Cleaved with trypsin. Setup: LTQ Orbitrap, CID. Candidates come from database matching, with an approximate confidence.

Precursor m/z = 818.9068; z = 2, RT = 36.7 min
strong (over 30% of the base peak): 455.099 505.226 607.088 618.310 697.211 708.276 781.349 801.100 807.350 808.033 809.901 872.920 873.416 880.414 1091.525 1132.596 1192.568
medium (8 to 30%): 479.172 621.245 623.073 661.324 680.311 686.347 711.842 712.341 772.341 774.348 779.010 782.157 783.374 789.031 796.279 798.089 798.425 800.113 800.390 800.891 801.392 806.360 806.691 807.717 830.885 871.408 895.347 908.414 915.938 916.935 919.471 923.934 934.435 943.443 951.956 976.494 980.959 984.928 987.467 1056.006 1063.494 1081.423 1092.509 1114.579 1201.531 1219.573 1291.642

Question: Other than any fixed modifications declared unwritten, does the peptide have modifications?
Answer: Nope.

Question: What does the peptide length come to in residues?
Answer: Residues: 16.

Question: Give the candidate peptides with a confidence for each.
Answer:
1. TLMVTDGTSLLGADDK (confidence 0.99)

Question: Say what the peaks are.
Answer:
- y(5), 505.226
- y(6), 618.310
- b(6), 661.324
- y(14)++, 711.842
- y(14)++ M+1, 712.341
- b(8)-H2O, 801.392
- precursor-H2O++, 809.901
- y(9), 919.471
- y(10), 976.494
- y(11), 1091.525
- b(11)-H2O, 1114.579
- b(11), 1132.596
- y(12), 1192.568
- y(13), 1291.642

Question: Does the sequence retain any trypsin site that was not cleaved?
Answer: No.

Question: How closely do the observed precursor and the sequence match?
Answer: The calculated value is m/z 818.9086, and the resulting error is -2.1 ppm.

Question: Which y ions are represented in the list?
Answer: y5, y6, y9, y10, y11, y12, y13 and y14.

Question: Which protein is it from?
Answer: Peptidase T (pepT, P65805), residues 127 to 142.